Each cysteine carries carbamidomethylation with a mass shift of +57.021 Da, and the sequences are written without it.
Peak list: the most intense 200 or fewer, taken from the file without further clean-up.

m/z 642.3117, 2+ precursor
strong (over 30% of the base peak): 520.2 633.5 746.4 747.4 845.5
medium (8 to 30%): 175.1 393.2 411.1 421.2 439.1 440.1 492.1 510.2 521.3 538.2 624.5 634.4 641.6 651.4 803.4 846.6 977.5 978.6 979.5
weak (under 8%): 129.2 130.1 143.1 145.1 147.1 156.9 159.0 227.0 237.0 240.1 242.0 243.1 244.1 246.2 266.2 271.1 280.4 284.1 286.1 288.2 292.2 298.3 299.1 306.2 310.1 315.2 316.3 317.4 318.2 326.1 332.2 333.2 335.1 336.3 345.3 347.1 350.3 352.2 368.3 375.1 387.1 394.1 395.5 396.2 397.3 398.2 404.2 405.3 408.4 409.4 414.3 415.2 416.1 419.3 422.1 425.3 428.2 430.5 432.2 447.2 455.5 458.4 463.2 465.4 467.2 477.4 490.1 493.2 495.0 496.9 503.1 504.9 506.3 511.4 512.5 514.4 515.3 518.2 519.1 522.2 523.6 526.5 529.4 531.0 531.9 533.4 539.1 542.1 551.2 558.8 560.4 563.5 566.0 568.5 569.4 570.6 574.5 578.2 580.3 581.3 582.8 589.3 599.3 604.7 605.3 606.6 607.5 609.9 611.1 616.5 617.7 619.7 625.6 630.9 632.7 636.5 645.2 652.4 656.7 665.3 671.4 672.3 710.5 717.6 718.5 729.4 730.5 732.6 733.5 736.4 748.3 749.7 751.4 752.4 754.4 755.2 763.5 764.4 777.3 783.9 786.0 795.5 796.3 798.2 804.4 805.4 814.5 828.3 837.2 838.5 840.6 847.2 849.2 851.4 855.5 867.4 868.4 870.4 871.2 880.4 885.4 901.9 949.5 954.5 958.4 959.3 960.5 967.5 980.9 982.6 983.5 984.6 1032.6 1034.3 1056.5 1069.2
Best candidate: EGDHVIIGQCR
How sure: good, 90%
Modified residues: only the fixed ones | Calculated mass: 1282.6088 Da | Error: +0.0 ppm | Share of listed intensity explained: 43% | Precursor neutral mass: 1282.609 Da | Residues whose order the peaks leave open: E1-D3
Fragment ions: y1 = 175.1; b3-H2O = 284.1; y2 = 335.1; a4 = 411.1; b4-H2O = 421.2; b4-H2O isotope = 422.1; b4 = 439.1; y3 = 463.2; y8++ = 492.1; a5 = 510.2; y4 = 520.2; y4 isotope = 521.3; b5 = 538.2; b5 isotope = 539.1; b6 = 651.4; b6 isotope = 652.4; y6 = 746.4; y6 isotope = 747.4; b7 = 764.4; b8-H2O = 803.4; b8-H2O isotope = 804.4; y7 = 845.5; y7 isotope = 846.6; b9 = 949.5; y8 = 982.6; y8 isotope = 983.5

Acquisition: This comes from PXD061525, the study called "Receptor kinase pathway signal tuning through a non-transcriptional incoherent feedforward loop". The sample originates from Arabidopsis thaliana. The sample: treatment: CLE45 peptide; material: roots; dose: 20 nM; time: 3 h treatment; extract: anti-GFP immunoprecipitate, gel lane 15-250 kDa. The proteins had been digested by trypsin. The measurements were made on Orbitrap Fusion. Expect fragment mass errors of up to 0.5 m/z.